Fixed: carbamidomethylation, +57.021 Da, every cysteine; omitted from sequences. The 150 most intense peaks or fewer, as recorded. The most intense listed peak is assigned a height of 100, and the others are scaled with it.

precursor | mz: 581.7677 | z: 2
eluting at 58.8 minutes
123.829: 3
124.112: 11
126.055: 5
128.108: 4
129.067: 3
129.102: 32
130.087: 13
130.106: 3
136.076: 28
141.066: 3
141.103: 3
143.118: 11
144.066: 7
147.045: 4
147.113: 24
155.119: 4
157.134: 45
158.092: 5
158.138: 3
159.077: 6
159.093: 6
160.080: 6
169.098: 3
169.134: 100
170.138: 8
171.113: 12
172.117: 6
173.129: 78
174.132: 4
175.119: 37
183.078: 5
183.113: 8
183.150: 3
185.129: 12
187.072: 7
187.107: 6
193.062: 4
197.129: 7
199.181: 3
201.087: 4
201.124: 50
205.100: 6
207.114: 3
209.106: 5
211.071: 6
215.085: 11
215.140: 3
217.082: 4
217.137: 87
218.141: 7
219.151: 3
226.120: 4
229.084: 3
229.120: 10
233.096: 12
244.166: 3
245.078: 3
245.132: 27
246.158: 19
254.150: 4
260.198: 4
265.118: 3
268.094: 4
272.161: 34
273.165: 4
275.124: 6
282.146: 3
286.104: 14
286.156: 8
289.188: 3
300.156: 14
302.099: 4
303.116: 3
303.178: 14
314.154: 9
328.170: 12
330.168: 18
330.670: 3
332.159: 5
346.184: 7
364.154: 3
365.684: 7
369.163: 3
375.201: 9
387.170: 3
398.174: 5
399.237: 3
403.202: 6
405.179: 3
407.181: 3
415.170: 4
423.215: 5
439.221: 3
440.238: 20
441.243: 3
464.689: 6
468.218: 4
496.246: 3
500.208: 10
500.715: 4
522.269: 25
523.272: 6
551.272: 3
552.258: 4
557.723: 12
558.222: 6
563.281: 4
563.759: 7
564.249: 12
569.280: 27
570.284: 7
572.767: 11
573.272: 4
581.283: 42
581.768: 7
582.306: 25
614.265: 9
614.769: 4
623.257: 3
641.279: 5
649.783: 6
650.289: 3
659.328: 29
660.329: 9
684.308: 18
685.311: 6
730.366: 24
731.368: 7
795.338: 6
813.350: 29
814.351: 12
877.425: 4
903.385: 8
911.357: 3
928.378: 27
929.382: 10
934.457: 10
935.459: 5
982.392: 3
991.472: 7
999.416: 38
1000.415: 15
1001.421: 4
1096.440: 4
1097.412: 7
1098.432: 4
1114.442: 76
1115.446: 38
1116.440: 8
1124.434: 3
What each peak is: y1+ 175.119, y2+ 246.158, y3+ 375.201, y4+ 522.269, y5+ 659.328, y5++ 330.168, y6+ 730.366, y6++ 365.684, y7+ 877.425, y7++ 439.221, y8+ 934.457, y9+ 991.472, y9++ 496.246, b2+ 229.084, b3+ 286.104, y1-NH3+ 158.092, b2-H2O+ 211.071, b3-H2O+ 268.094, b6-H2O+ 623.257, a1+ 144.066, a2+ 201.087, precursor-H2O++ 572.767, precursor++ 581.768, y5++ M+1 330.670, y4+ M+1 523.272, precursor-H2O++ M+1 573.272, y5+ M+1 660.329, y6+ M+1 731.368, y8+ M+1 935.459
Best hit: (ac)-EGGFAHFEAR
Match probability: 70%

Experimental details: The material is from Bombyx mori. Recorded for this sample: material: whole animal; time: pupa, day 3 post-pupation; stage: pupa. The enzyme used for digestion was trypsin. The instrument in this experiment was Orbitrap Exploris 480; ions were fragmented by HCD.